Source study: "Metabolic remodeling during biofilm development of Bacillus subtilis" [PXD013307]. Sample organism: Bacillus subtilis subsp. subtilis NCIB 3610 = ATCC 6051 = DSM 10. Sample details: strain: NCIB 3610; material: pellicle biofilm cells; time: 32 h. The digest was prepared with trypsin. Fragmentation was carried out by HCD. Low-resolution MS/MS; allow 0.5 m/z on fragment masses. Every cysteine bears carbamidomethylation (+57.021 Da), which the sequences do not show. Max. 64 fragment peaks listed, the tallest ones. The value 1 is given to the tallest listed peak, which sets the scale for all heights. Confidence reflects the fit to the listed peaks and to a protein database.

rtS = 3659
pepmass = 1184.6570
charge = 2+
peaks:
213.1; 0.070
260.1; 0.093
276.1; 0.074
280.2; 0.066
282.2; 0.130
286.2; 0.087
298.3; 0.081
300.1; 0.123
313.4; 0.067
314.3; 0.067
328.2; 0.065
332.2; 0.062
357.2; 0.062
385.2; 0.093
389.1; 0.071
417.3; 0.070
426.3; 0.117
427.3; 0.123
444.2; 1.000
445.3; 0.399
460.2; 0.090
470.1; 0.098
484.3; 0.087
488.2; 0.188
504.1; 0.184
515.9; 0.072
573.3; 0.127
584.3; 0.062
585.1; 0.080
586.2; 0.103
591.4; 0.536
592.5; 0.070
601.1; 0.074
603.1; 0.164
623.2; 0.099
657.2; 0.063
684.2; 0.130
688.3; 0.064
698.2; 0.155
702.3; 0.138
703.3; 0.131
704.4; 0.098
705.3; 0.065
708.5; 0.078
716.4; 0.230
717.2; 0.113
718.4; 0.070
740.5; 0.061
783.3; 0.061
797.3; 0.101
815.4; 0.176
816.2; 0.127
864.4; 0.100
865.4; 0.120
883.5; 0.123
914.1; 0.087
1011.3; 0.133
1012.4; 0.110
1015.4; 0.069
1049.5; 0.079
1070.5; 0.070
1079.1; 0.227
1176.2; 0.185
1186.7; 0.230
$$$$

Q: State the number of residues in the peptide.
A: 22 residues.

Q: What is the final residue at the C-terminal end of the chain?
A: K (lysine).

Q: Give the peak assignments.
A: {"y4": 444.2, "y5": 591.4, "y4 isotope": 445.3, "b7": 716.4, "b5": 488.2, "b8": 815.4, "b3-H2O": 282.2, "a6 or y5-H2O": 573.3, "b3": 300.1, "y4-NH3": 427.3, "y4-H2O": 426.3, "b7 isotope": 717.2, "b8-H2O": 797.3, "y6": 704.4, "y2": 260.1, "a5": 460.2, "b2": 213.1, "y5 isotope": 592.5, "a7": 688.3, "b6-NH3": 584.3}

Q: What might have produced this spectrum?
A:
1. LVSMGLDVVKPSGAFYIFPSIK 99%

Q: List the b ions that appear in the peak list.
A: b2, b3, b5, b7 and b8.